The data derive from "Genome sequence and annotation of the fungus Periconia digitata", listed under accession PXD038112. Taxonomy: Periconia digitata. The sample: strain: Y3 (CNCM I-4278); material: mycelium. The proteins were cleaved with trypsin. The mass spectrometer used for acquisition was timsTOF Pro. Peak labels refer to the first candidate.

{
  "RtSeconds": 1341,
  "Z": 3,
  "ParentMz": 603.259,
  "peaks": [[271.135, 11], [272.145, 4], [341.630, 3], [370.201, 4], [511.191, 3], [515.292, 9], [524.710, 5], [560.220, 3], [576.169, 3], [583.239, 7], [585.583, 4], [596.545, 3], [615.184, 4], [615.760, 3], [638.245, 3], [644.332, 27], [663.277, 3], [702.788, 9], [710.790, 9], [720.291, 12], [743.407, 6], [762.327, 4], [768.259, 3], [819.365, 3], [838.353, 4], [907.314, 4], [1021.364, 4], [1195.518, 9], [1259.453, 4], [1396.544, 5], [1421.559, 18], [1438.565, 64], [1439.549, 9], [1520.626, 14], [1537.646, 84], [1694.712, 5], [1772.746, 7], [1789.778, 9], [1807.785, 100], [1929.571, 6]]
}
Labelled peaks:
1537.646	y16
1438.565	y15
644.332	y6
1421.559	y15-17
1520.626	y16-17
271.135	b3
710.790	y15-18^2
515.292	y5
743.407	y7
838.353	y18-18^2
907.314	b10
Possible sequences:
- NGVVPGSDGAGTVESVGPR with an iron(III) ion in place of three protons (+52.911 Da) (unlocalised) (prob. 40%)
- none of these (prob. 60%)
Observed mass: 1806.755 Da